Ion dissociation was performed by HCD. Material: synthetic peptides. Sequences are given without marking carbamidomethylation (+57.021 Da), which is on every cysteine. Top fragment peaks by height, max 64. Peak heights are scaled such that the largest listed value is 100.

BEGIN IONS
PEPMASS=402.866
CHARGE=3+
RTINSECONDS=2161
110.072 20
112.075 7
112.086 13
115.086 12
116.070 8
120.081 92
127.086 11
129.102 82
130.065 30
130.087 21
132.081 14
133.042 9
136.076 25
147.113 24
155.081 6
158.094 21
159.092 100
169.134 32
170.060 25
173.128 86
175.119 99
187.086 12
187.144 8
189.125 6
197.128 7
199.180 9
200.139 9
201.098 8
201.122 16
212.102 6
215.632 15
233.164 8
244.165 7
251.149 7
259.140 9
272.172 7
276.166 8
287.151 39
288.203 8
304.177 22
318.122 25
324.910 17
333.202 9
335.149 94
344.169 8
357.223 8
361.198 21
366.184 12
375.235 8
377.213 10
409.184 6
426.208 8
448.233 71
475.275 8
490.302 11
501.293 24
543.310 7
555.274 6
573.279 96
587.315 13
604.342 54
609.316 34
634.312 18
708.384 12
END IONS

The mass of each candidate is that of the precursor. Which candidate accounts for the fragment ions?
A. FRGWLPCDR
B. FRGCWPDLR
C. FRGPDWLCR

Best fit: C
Ion matches (b and y): 3 for A, 4 for B and 7 for C.

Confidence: 99%
Ion assignments: 175.119 (y1 +R), 335.149 (y2 +C), 448.233 (y3 +L), 634.312 (y4 +W), 304.177 (b2 +FR), 361.198 (b3 +G), 573.279 (b5 +PD), 158.094 (y1-NH3), 318.122 (y2-NH3), 287.151 (b2-NH3), 344.169 (b3-NH3), 333.202 (a3), 127.086 (int GP-CO), 155.081 (int GP), 426.208 (int RGPD), 112.086 (imm R-NH3), 120.081 (imm F), 133.042 (imm C(cam)), 159.092 (imm W)